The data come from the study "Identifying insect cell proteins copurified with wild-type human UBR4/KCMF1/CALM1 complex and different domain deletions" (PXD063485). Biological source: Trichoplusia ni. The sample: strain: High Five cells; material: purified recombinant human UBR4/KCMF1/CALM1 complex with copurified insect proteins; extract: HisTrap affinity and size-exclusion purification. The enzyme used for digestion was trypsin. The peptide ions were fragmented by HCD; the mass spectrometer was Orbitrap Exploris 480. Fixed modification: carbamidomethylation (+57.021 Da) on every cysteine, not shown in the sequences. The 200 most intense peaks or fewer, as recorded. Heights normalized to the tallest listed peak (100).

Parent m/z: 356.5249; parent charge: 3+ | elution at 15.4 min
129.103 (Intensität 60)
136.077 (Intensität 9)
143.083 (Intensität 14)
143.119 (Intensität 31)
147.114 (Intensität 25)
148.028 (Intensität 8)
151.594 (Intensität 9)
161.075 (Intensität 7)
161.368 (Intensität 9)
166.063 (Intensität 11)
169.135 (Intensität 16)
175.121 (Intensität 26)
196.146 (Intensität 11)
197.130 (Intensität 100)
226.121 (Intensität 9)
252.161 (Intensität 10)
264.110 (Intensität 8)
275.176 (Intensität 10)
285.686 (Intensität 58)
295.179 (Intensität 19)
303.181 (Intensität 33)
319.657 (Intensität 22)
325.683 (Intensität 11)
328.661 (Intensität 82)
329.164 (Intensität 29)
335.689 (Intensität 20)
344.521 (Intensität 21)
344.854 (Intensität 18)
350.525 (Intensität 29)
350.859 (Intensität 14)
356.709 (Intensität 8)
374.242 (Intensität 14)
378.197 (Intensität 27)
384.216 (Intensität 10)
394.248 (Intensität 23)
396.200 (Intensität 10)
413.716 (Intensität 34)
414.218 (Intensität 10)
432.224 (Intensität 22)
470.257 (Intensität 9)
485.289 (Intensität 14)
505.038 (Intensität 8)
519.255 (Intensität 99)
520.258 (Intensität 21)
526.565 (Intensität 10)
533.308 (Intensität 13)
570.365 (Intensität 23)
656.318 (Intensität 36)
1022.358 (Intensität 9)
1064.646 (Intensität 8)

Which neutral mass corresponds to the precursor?
1066.553 Da = 3 × (m/z − 1.00728).

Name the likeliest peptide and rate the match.
QLAVHSEQR
Confidence: 99%

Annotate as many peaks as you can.
175.12 y1 | 303.18 y2 | 432.22 y3 | 519.26 y4 | 656.32 y5 | 328.66 y5^2+ | 378.20 y6^2+ | 413.72 y7^2+ | 470.26 y8^2+ | 319.66 y5-H2O^2+ | 295.18 b3-H2O | 394.25 b4-H2O | 350.53 p-H2O^3+ | 329.16 y5^2+ 13C | 350.86 p-H2O^3+ 13C | 414.22 y7^2+ 13C | 520.26 y4 13C

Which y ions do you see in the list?
y1, y2, y3, y4, y5, y6, y7 and y8.

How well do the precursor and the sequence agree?
m/z calculated: 356.5246. Resulting error: +0.9 ppm.

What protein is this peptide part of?
Ribosome-binding protein 1-like isoform X1 (LOC113504836, A0A7E5WSG9), residues 546 to 554.